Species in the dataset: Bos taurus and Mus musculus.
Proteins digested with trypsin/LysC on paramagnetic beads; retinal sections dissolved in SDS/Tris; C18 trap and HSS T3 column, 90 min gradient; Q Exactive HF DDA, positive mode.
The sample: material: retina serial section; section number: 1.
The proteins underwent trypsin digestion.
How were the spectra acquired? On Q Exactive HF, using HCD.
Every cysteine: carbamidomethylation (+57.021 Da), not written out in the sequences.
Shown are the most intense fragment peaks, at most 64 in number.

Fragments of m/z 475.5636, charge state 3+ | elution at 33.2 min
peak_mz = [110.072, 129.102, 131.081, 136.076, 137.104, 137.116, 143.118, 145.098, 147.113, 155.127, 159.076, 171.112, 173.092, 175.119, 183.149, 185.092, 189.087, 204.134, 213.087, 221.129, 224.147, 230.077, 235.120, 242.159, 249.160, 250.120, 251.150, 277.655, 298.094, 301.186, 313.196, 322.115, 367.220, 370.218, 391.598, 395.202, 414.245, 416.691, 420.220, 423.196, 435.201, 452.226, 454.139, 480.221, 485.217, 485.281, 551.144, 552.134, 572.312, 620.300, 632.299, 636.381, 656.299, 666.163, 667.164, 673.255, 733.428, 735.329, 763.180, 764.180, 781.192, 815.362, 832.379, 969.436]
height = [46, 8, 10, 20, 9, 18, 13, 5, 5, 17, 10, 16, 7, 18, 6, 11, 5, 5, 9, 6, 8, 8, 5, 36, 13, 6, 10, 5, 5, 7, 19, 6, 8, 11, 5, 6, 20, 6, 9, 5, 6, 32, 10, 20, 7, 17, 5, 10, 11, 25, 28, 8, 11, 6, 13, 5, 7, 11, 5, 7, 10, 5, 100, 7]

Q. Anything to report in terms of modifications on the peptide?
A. No, none to report.

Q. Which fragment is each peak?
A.
832.38  y(8)
110.07  imm(H)
620.30  y(6)
175.12  y(1)
171.11  b(2)
143.12  a(2)
735.33  y(7)
656.30  y(13)^2+
230.08  internal-GGD
485.22  y(9)^2+
969.44  y(9)
416.69  y(8)^2+
423.20  internal-GDLH

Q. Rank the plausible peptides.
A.
1) LGGDLHPDATSGER [99%]

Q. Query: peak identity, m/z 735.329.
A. Ion y(7) is the peak at m/z 735.329: the last 7 residues (DATSGER), charge 1+.

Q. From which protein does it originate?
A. Retinitis pigmentosa 1-like 1 protein (Rp1l1, Q8CGM2, Mus musculus), residues 1006 to 1019.